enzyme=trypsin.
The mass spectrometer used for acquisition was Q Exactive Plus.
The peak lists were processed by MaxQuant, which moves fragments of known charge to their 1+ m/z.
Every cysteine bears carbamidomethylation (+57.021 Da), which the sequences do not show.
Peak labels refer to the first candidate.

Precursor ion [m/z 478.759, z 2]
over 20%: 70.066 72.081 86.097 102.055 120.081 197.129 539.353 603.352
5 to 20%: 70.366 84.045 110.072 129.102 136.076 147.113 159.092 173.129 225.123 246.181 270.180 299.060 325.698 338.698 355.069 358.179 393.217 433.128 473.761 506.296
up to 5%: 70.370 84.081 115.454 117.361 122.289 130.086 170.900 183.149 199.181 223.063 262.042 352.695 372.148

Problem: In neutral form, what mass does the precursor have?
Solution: It is 955.503 Da, since (m/z − 1.00728) × 2 gives that value.

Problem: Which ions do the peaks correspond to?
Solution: 603.352 -> y5+ | 86.097 -> L/I immonium | 197.129 -> a2+ | 102.055 -> E immonium | 72.081 -> V immonium | 539.353 -> y5-CH4SO+ | 70.066 -> P immonium | 84.045 -> a1+ | 147.113 -> y1+ | 393.217 -> y3+ | 358.179 -> int(PLM[Oxidation]) | 225.123 -> b2+ | 129.102 -> y1-H2O+ | 246.181 -> y2+ | 506.296 -> y4+ | 84.081 -> K-NH3 immonium | 130.086 -> y1-NH3+

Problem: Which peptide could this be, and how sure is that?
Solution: [Gln->pyro-Glu]-QLEPLM[Oxidation]VK
Certainty: 99%

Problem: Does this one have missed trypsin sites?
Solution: Missed cleavages: none.

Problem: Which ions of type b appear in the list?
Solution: b2.

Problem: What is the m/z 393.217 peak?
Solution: Ion y3+ is the peak at m/z 393.217: the last 3 residues (MVK), charge 1+.

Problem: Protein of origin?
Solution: Peptidase family M1 (SAMN05444388_101750, A0A1M5H924), residues 323 to 330; number of other genes with the same peptide: 1.